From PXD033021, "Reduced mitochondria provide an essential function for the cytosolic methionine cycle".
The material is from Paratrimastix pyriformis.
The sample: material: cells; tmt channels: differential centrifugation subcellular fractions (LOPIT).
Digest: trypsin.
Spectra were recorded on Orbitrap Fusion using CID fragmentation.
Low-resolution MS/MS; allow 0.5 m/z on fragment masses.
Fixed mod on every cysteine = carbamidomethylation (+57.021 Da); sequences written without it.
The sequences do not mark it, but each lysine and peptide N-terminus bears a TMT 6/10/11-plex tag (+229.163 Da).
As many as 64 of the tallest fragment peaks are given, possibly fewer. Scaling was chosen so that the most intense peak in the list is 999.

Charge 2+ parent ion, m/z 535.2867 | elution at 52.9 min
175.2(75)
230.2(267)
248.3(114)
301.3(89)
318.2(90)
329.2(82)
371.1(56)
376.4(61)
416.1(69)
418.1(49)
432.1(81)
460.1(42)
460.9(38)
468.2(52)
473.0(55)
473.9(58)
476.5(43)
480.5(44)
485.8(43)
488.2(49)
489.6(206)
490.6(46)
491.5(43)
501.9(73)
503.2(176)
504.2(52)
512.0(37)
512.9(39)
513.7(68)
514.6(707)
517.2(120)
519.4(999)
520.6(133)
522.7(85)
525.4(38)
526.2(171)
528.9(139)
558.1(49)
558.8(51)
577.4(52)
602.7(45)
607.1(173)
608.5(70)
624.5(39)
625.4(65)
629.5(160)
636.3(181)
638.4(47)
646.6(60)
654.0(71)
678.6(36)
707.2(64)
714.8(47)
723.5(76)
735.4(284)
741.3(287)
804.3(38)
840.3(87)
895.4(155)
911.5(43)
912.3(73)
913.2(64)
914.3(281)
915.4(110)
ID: VSGYVCR
Confidence in the match: 0.98
Formula: C43[13C]4H77N12[15N]O13S
Theoretical neutral mass: 1068.5589 Da
Precursor mass error: -0.1 ppm
Cleavages seen: 4 of 6
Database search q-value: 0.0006
Source protein: Uncharacterized protein (PAPYR_3244, A0ABQ8UN42)
Taxon: Paratrimastix pyriformis
Observed mass: 1068.559 Da
Peak labels: 175.2 [y1+] | 741.3 [y6+] | 329.2 [b1+] | 636.3 [b4+] | 735.4 [b5+] | 895.4 [b6+] | 318.2 [y2-NH3+] | 301.3 [a1+] | 526.2 [prec-H2O++]